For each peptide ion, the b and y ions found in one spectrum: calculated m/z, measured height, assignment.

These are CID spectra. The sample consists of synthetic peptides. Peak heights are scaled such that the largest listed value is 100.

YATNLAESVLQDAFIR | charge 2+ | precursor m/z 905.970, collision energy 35
	288.203 (6%) = y2
	336.155 (1%) = b3
	435.271 (31%) = y3
	450.198 (2%) = b4
	481.277 (1%) = y8^2+
	506.309 (22%) = y4
	524.793 (1%) = y9^2+
	563.282 (14%) = b5
	589.314 (3%) = y10^2+
	621.336 (48%) = y5
	634.320 (10%) = b6
	681.375 (1%) = y12^2+
	738.396 (1%) = y13^2+
	749.394 (66%) = y6
	763.362 (15%) = b7
	788.920 (4%) = y14^2+
	824.439 (1%) = y15^2+
	850.394 (7%) = b8
	862.478 (100%) = y7
	949.463 (15%) = b9
	961.547 (28%) = y8
	1048.579 (71%) = y9
	1062.547 (17%) = b10
	1177.621 (58%) = y10
	1190.605 (16%) = b11
	1248.658 (66%) = y11
	1305.632 (9%) = b12
	1361.742 (8%) = y12
	1376.669 (14%) = b13
	1475.785 (3%) = y13
	1523.738 (5%) = b14
	1576.833 (1%) = y14
	1636.822 (9%) = b15
	1647.870 (1%) = y15

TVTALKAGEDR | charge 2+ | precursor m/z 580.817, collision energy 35
	175.119 (9%) = y1
	201.123 (8%) = b2
	274.127 (1%) = y5^2+
	290.146 (31%) = y2
	302.171 (5%) = b3
	338.175 (3%) = y6^2+
	343.216 (1%) = b7^2+
	373.208 (8%) = b4
	394.717 (6%) = y7^2+
	419.188 (2%) = y3
	430.235 (8%) = y8^2+
	436.248 (1%) = b9^2+
	476.210 (30%) = y4
	480.759 (100%) = y9^2+
	486.292 (10%) = b5
	493.761 (1%) = b10^2+
	530.293 (10%) = y10^2+
	547.247 (74%) = y5
	614.387 (3%) = b6
	675.342 (61%) = y6
	685.424 (15%) = b7
	742.446 (2%) = b8
	788.426 (30%) = y7
	859.463 (16%) = y8
	871.488 (22%) = b9
	960.511 (37%) = y9
	986.515 (16%) = b10
	1059.579 (1%) = y10

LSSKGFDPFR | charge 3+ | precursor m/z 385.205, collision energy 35
	175.119 (3%) = y1
	201.123 (7%) = b2
	208.629 (1%) = b4^2+
	210.124 (6%) = y3^2+
	237.140 (1%) = b5^2+
	267.637 (2%) = y4^2+
	288.155 (1%) = b3
	310.674 (1%) = b6^2+
	322.187 (2%) = y2
	341.171 (1%) = y5^2+
	368.187 (20%) = b7^2+
	416.714 (1%) = b8^2+
	419.240 (18%) = y3
	433.730 (2%) = y7^2+
	473.272 (1%) = b5
	477.246 (61%) = y8^2+
	490.248 (1%) = b9^2+
	520.762 (100%) = y9^2+
	534.267 (1%) = y4
	620.340 (1%) = b6
	681.336 (1%) = y5
	735.367 (2%) = b7
	738.357 (2%) = y6
	866.452 (1%) = y7

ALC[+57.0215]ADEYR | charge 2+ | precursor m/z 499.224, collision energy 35
	175.119 (1%) = y1
	185.128 (10%) = b2
	291.630 (1%) = y4^2+
	327.148 (1%) = y5^2+
	338.182 (7%) = y2
	345.159 (18%) = b3
	407.163 (100%) = y6^2+
	416.196 (9%) = b4
	463.705 (8%) = y7^2+
	467.225 (6%) = y3
	531.223 (4%) = b5
	582.252 (28%) = y4
	653.289 (35%) = y5
	660.266 (3%) = b6
	813.320 (60%) = y6
	823.329 (2%) = b7
	926.404 (1%) = y7

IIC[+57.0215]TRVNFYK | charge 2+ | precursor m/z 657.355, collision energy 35
	227.175 (9%) = b2
	310.176 (29%) = y2
	372.215 (3%) = b6^2+
	387.206 (6%) = b3
	413.732 (1%) = y6^2+
	429.237 (3%) = b7^2+
	457.245 (27%) = y3
	464.256 (1%) = y7^2+
	502.771 (6%) = b8^2+
	544.271 (78%) = y8^2+
	571.287 (27%) = y4
	584.303 (6%) = b9^2+
	600.813 (54%) = y9^2+
	644.355 (26%) = b5
	670.356 (14%) = y5
	743.423 (22%) = b6
	826.457 (14%) = y6
	857.466 (42%) = b7
	927.505 (29%) = y7
	1004.535 (100%) = b8
	1087.535 (88%) = y8
	1167.598 (91%) = b9
	1200.619 (2%) = y9

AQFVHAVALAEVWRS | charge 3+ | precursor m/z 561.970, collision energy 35
	200.103 (1%) = b2
	262.151 (8%) = y2
	274.153 (1%) = y4^2+
	292.153 (1%) = b5^2+
	338.674 (2%) = y5^2+
	347.171 (1%) = b3
	374.193 (5%) = y6^2+
	377.206 (3%) = b7^2+
	412.724 (4%) = b8^2+
	430.735 (7%) = y7^2+
	446.240 (3%) = b4
	448.230 (45%) = y3
	466.253 (4%) = y8^2+
	469.266 (28%) = b9^2+
	504.785 (36%) = b10^2+
	515.788 (4%) = y9^2+
	547.299 (24%) = y4
	551.306 (1%) = y10^2+
	569.306 (17%) = b11^2+
	583.299 (4%) = b5
	618.840 (41%) = b12^2+
	619.836 (42%) = y11^2+
	654.336 (2%) = b6
	669.370 (2%) = y12^2+
	676.341 (30%) = y5
	711.880 (29%) = b13^2+
	742.904 (5%) = y13^2+
	747.378 (15%) = y6
	753.404 (4%) = b7
	789.931 (100%) = b14^2+
	824.441 (9%) = b8
	860.462 (3%) = y7
	931.500 (3%) = y8
	937.525 (9%) = b9
	1008.562 (3%) = b10
	1030.568 (1%) = y9
	1137.605 (2%) = b11
	1236.674 (1%) = b12

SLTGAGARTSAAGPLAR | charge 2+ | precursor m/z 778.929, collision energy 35
	246.156 (4%) = y2
	302.171 (3%) = b3
	359.193 (6%) = b4
	359.240 (6%) = y3
	408.222 (2%) = b9^2+
	422.238 (4%) = y9^2+
	430.230 (6%) = b5
	456.293 (19%) = y4
	487.251 (3%) = b6
	487.257 (3%) = b11^2+
	500.288 (9%) = y10^2+
	513.314 (42%) = y5
	522.775 (3%) = b12^2+
	551.286 (5%) = b13^2+
	558.288 (5%) = b7
	564.318 (10%) = y12^2+
	584.352 (43%) = y6
	599.812 (18%) = b14^2+
	599.836 (18%) = y13^2+
	628.347 (19%) = y14^2+
	655.389 (31%) = y7
	656.354 (13%) = b15^2+
	678.871 (21%) = y15^2+
	691.873 (8%) = b16^2+
	714.389 (68%) = b8
	735.413 (20%) = y16^2+
	742.421 (67%) = y8
	815.437 (10%) = b9
	843.468 (100%) = y9
	902.469 (11%) = b10
	973.506 (30%) = b11
	999.569 (4%) = y10
	1044.543 (56%) = b12
	1070.607 (2%) = y11
	1101.565 (75%) = b13
	1127.628 (4%) = y12
	1198.617 (3%) = b14
	1198.665 (3%) = y13
	1255.687 (1%) = y14
	1311.702 (30%) = b15
	1356.734 (3%) = y15
	1382.739 (80%) = b16

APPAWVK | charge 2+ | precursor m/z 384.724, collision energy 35
	147.113 (1%) = y1
	169.097 (26%) = b2
	246.181 (1%) = y2
	252.152 (1%) = y4^2+
	266.150 (1%) = b3
	300.679 (10%) = y5^2+
	337.187 (1%) = b4
	349.205 (26%) = y6^2+
	432.261 (1%) = y3
	503.298 (2%) = y4
	523.266 (1%) = b5
	600.350 (100%) = y5
	622.335 (1%) = b6
	697.403 (1%) = y6

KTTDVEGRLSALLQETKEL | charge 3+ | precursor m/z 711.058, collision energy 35
	230.150 (4%) = b2
	261.145 (2%) = y2
	273.150 (1%) = b5^2+
	310.169 (1%) = y5^2+
	331.198 (1%) = b3
	366.182 (1%) = b7^2+
	374.198 (1%) = y6^2+
	389.239 (5%) = y3
	430.740 (1%) = y7^2+
	444.233 (1%) = b8^2+
	446.225 (6%) = b4
	487.282 (2%) = y8^2+
	490.287 (10%) = y4
	500.775 (1%) = b9^2+
	522.800 (1%) = y9^2+
	544.291 (1%) = b10^2+
	545.293 (3%) = b5
	566.316 (2%) = y10^2+
	579.809 (3%) = b11^2+
	619.330 (9%) = y5
	636.351 (17%) = b12^2+
	674.336 (9%) = b6
	692.893 (16%) = b13^2+
	729.420 (21%) = y13^2+
	731.357 (2%) = b7
	747.388 (7%) = y6
	756.923 (20%) = b14^2+
	793.941 (8%) = y14^2+
	821.444 (38%) = b15^2+
	843.475 (27%) = y15^2+
	860.472 (7%) = y7
	871.968 (42%) = b16^2+
	887.458 (1%) = b8
	900.989 (7%) = y16^2+
	936.015 (54%) = b17^2+
	951.513 (43%) = y17^2+
	973.556 (3%) = y8
	1000.537 (17%) = b18^2+
	1000.542 (17%) = b9
	1002.036 (100%) = y18^2+
	1044.594 (2%) = y9
	1087.574 (1%) = b10
	1131.626 (1%) = y10
	1158.611 (1%) = b11
	1244.710 (1%) = y11
	1271.695 (2%) = b12
	1384.779 (3%) = b13
	1400.811 (1%) = y12
	1457.832 (1%) = y13
	1512.838 (1%) = b14
	1586.875 (1%) = y14
	1641.881 (1%) = b15
	1685.943 (1%) = y15
	1742.928 (1%) = b16

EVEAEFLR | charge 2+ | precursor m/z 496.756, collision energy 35
	175.119 (19%) = y1
	229.118 (5%) = b2
	282.661 (1%) = y4^2+
	288.203 (34%) = y2
	318.179 (1%) = y5^2+
	358.161 (3%) = b3
	382.701 (19%) = y6^2+
	429.198 (1%) = b4
	432.235 (1%) = y7^2+
	435.271 (100%) = y3
	558.241 (2%) = b5
	564.314 (53%) = y4
	635.351 (36%) = y5
	705.309 (1%) = b6
	764.394 (25%) = y6
	818.393 (2%) = b7
	863.462 (1%) = y7

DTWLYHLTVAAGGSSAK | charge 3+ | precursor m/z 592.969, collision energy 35
	217.082 (5%) = b2
	218.150 (1%) = y2
	225.121 (1%) = y5^2+
	289.151 (3%) = y7^2+
	305.182 (2%) = y3
	324.669 (9%) = y8^2+
	374.203 (10%) = y9^2+
	392.214 (3%) = y4
	403.161 (4%) = b3
	408.687 (1%) = b6^2+
	424.727 (2%) = y10^2+
	449.235 (18%) = y5
	465.229 (1%) = b7^2+
	481.269 (1%) = y11^2+
	506.257 (100%) = y6
	515.753 (15%) = b8^2+
	516.245 (12%) = b4
	549.799 (5%) = y12^2+
	565.287 (49%) = b9^2+
	577.294 (45%) = y7
	600.806 (16%) = b10^2+
	631.330 (24%) = y13^2+
	636.325 (93%) = b11^2+
	648.331 (41%) = y8
	664.835 (26%) = b12^2+
	679.309 (13%) = b5
	687.872 (23%) = y14^2+
	693.346 (6%) = b13^2+
	736.862 (5%) = b14^2+
	747.400 (12%) = y9
	780.912 (43%) = y15^2+
	815.897 (4%) = b16^2+
	816.367 (3%) = b6
	831.436 (1%) = y16^2+
	848.447 (2%) = y10
	929.452 (1%) = b7
	961.531 (1%) = y11
	1030.499 (6%) = b8
	1098.590 (1%) = y12
	1129.568 (5%) = b9
	1200.605 (3%) = b10
	1271.642 (1%) = b11
	1374.738 (1%) = y14
	1385.685 (1%) = b13

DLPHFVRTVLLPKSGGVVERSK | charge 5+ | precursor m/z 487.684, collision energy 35
	147.113 (1%) = y1
	195.627 (5%) = y3^2+
	229.118 (74%) = b2
	232.119 (1%) = b4^2+
	234.145 (2%) = y2
	258.820 (1%) = y7^3+
	260.148 (3%) = y4^2+
	277.828 (1%) = y8^3+
	289.161 (1%) = b7^3+
	305.653 (1%) = b5^2+
	306.838 (7%) = y9^3+
	309.682 (20%) = y5^2+
	322.843 (1%) = b8^3+
	326.171 (1%) = b3
	349.537 (1%) = y10^3+
	355.187 (1%) = b6^2+
	359.216 (3%) = y6^2+
	381.888 (38%) = y11^3+
	387.727 (6%) = y7^2+
	390.246 (9%) = y3
	393.561 (1%) = b10^3+
	416.238 (15%) = y8^2+
	419.582 (28%) = y12^3+
	431.256 (6%) = b11^3+
	457.277 (27%) = y13^3+
	459.754 (100%) = y9^2+
	463.230 (7%) = b4
	463.606 (7%) = b12^3+
	490.300 (2%) = y14^3+
	506.305 (3%) = b13^3+
	519.289 (47%) = y4
	523.801 (36%) = y10^2+
	523.982 (36%) = y15^3+
	533.296 (19%) = b9^2+
	535.315 (6%) = b14^3+
	572.328 (35%) = y11^2+
	573.330 (53%) = b16^3+
	576.016 (5%) = y16^3+
	589.838 (50%) = b10^2+
	606.353 (47%) = b17^3+
	609.039 (30%) = y17^3+
	610.298 (12%) = b5
	618.357 (32%) = y5
	628.870 (10%) = y12^2+
	639.375 (7%) = b18^3+
	646.380 (62%) = b11^2+
	682.390 (11%) = b19^3+
	685.412 (30%) = y13^2+
	694.906 (7%) = b12^2+
	703.748 (57%) = y19^3+
	709.367 (1%) = b6
	717.425 (5%) = y6
	734.946 (1%) = y14^2+
	758.954 (1%) = b13^2+
	763.434 (1%) = b21^3+
	773.794 (1%) = y21^3+
	774.447 (3%) = y7
	785.470 (5%) = y15^2+
	802.470 (1%) = b14^2+
	831.468 (5%) = y8
	859.491 (4%) = b16^2+
	865.468 (1%) = b7
	909.025 (1%) = b17^2+
	918.500 (4%) = y9
	958.559 (1%) = b18^2+
	966.516 (2%) = b8
	1046.595 (1%) = y10
	1065.584 (2%) = b9
	1143.648 (1%) = y11
	1144.647 (1%) = b21^2+
	1160.187 (1%) = y21^2+
	1178.668 (2%) = b10
	1291.752 (2%) = b11

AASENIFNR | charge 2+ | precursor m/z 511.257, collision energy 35
	143.081 (1%) = b2
	175.119 (4%) = y1
	230.114 (4%) = b3
	275.161 (1%) = y4^2+
	289.162 (20%) = y2
	332.182 (1%) = y5^2+
	359.156 (5%) = b4
	396.704 (1%) = y6^2+
	436.230 (100%) = y3
	440.220 (73%) = y7^2+
	473.199 (6%) = b5
	475.738 (9%) = y8^2+
	549.314 (22%) = y4
	586.283 (22%) = b6
	663.357 (40%) = y5
	733.352 (6%) = b7
	792.400 (10%) = y6
	847.394 (3%) = b8
	879.432 (34%) = y7
	950.469 (1%) = y8